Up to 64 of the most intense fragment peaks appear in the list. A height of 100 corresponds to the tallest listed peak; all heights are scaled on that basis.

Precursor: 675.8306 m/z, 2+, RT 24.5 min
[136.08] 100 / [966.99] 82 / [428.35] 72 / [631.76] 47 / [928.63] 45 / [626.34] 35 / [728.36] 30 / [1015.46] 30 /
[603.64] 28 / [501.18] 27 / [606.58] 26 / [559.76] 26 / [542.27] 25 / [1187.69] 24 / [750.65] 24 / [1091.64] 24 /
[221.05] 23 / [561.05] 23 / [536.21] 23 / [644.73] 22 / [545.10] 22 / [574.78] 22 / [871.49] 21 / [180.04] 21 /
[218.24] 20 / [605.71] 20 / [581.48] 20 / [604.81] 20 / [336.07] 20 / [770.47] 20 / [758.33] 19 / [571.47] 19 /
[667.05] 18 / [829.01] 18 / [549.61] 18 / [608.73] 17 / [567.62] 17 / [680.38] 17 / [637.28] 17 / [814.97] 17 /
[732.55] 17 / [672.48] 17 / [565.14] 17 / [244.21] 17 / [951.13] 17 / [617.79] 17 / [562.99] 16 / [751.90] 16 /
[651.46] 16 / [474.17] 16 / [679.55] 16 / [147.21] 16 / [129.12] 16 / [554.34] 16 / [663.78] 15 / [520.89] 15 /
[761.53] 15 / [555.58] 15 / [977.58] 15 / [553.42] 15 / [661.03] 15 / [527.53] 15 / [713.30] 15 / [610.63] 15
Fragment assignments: y4 (428.35), y9 (928.63), y10 (1015.46), y5 (542.27), y12 (1187.69), b2 (221.05), y8 (871.49), y2 (218.24), b3 (336.07), y7 (770.47), prec-H2O 2+ (667.05), y1 (147.21), y1-H2O (129.12)
Leading candidate: YGDSGTDINPIAK
Certainty: 0.99
Mods: none | Calculated monoisotopic mass: 1349.6463 Da | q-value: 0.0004 | From protein: NH(3)-dependent NAD(+) synthetase (nadE, P57271) | Position in protein: 174-186 | Residues whose order the peaks leave open: D7-I8, P10-I11

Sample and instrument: The specimen is from Buchnera aphidicola str. APS (Acyrthosiphon pisum). The sample: strain: APS (symbiont of Acyrthosiphon pisum); material: Buchnera cells isolated from pea aphids; host: Acyrthosiphon pisum line LSR1, 4th instar. The digest was prepared with trypsin. Acquired on Orbitrap Fusion. Fragment m/z values are accurate only to about 0.5.